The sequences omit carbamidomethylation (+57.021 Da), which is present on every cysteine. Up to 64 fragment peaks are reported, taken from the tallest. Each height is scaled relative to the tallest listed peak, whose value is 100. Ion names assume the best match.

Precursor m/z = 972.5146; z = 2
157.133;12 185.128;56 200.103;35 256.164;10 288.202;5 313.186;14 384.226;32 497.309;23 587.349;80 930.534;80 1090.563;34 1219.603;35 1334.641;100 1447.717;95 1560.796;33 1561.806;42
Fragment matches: y2 288.202, y5 587.349, y8 930.534, y9 1090.563, y10 1219.603, y11 1334.641, y12 1447.717, y13 1560.796, b2 185.128, b3 256.164, b4 384.226, b5 497.309, a2 157.133, int. AQ 200.103, int. LAQ 313.186, y13 iso1 1561.806
Top candidate: ALAQLLDECPFVGLERL
How sure: 99%
PTMs: only the fixed ones; Precursor error: -2.0 ppm; Explained intensity: 100%; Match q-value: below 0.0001; Source protein: 2-amino-4-hydroxy-6-hydroxymethyldihydropteridine pyrophosphokinase (folK, Q88DX0); Location: 143-159; Taxon: Pseudomonas putida; Residues whose order the peaks leave open: A1-L2, P10-V12, G13-E15, R16-L17

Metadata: organism=Pseudomonas putida KT2440. Sample conditions: strain: PaW85 (KT2440 isogenic); material: whole cells; genotype: rluA deletion; medium: M9 glucose + casamino acids; time: mid-log phase. Enzyme used for proteolysis: trypsin. Source instrument: LTQ Orbitrap XL.